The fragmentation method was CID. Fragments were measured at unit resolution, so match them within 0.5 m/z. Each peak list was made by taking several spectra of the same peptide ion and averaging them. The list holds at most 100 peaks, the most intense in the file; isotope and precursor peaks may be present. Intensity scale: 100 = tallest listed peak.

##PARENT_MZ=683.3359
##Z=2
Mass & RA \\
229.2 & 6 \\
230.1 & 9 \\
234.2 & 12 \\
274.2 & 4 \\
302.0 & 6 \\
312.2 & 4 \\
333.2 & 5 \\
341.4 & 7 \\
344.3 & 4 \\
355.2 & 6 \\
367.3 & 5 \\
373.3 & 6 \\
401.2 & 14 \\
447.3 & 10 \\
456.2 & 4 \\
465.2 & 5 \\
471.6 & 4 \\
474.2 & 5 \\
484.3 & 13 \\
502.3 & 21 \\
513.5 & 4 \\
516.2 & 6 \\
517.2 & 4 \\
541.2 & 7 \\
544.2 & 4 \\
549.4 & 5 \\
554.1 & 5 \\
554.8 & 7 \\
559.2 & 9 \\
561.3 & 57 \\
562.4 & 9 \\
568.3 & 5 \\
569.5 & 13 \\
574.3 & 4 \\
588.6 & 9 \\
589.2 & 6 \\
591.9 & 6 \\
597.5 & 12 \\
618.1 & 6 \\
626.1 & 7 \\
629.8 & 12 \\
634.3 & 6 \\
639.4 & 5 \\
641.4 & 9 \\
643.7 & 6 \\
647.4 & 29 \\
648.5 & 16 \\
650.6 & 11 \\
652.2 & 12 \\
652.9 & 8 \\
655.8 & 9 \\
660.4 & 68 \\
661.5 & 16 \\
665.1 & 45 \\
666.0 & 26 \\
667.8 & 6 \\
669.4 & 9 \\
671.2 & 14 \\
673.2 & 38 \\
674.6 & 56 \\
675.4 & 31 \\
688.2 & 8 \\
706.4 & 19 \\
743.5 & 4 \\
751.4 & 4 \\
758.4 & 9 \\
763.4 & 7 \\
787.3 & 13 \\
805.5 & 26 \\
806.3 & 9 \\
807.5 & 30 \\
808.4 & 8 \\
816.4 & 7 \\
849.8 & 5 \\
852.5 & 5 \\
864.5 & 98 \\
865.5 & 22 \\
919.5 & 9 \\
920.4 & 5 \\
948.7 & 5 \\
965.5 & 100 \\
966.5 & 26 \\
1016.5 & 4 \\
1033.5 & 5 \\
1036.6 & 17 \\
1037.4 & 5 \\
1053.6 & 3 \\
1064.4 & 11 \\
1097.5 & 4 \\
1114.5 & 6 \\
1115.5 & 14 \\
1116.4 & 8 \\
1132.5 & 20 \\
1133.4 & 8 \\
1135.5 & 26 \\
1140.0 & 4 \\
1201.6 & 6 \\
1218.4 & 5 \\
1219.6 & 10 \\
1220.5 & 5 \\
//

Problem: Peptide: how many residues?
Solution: Residues: 13.

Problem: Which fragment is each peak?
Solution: 234.2 y2 | 274.2 a3 | 333.2 y3 | 373.3 a4 | 401.2 b4 | 447.3 y4 | 484.3 b5-H2O | 502.3 b5 | 541.2 b6-H2O | 559.2 b6 | 561.3 y5 | 562.4 y5 isotope | 597.5 y11++ | 660.4 y6 | 661.5 y6 isotope | 674.6 prec-H2O++ | 706.4 b7 | 787.3 b8-H2O | 805.5 b8 | 807.5 y7 | 808.4 y7 isotope | 864.5 y8 | 865.5 y8 isotope | 919.5 b9 | 920.4 b9 isotope | 965.5 y9 | 966.5 y9 isotope | 1016.5 b10-NH3 | 1033.5 b10 | 1114.5 b11-H2O | 1115.5 b11-NH3 | 1116.4 b11-NH3 isotope | 1132.5 b11 | 1133.4 b11 isotope | 1201.6 b12-H2O | 1219.6 b12 | 1220.5 b12 isotope

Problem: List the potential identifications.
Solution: GDEVTGFVNNVSK
Match confidence: firm, 99%
Could also be: n/a

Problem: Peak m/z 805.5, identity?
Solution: mz=805.5; ion=b8; description=the first 8 residues (GDEVTGFV), charge 1+

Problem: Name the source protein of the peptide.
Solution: rRNA biogenesis protein rrp5 (rrp5, O74835), residues 973 to 985.